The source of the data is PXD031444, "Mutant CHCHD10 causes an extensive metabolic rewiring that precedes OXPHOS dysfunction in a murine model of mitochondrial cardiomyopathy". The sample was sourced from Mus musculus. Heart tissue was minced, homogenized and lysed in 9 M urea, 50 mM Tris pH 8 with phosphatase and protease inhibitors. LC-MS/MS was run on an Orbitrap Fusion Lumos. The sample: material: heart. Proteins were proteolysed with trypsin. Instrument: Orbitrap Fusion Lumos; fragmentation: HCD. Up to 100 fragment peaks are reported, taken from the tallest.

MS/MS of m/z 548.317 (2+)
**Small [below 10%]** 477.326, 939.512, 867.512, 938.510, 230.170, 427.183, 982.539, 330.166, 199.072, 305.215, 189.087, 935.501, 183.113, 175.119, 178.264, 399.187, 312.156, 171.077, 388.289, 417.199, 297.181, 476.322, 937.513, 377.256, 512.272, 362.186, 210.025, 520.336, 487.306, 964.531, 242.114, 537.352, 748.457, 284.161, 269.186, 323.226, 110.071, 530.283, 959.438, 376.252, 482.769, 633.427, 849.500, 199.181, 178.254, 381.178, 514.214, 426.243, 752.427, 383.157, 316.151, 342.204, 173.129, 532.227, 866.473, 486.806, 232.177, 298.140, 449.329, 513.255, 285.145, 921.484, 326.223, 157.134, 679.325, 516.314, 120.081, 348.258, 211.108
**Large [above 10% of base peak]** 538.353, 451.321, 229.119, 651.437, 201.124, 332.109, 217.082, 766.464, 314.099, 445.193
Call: IDTDLSK[TMTpro]
Conf.: secure, 99%
Mods: a TMTpro tag on K7 | Formula: C41[13C]7H83N9[15N]2O17 | Calculated monoisotopic mass: 1094.6144 Da | Matched intensity: 73% | Bonds covered: 6 of 6 | Source protein: Succinate dehydrogenase [ubiquinone] iron-sulfur subunit, mitochondrial (Sdhb, Q9CQA3) | Order not fixed by the main ion series: none
Labelled peaks:
189.087	internal DT-CO
199.072	internal DT-H2O
201.124	a2+
211.108	b2-H2O+
217.082	internal DT
229.119	b2+
298.140	internal DLS-H2O
305.215	cleaved tag
312.156	b3-H2O+
314.099	internal DTD-H2O
316.151	internal DLS
330.166	b3+
332.109	internal DTD
417.199	a4+
427.183	b4-H2O+
445.193	b4+
451.321	y1+
482.769	y6-H2O++
538.353	y2+
633.427	y3-H2O+
651.437	y3+
748.457	y4-H2O+
766.464	y4+
849.500	y5-H2O+
867.512	y5+
964.531	y6-H2O+
982.539	y6+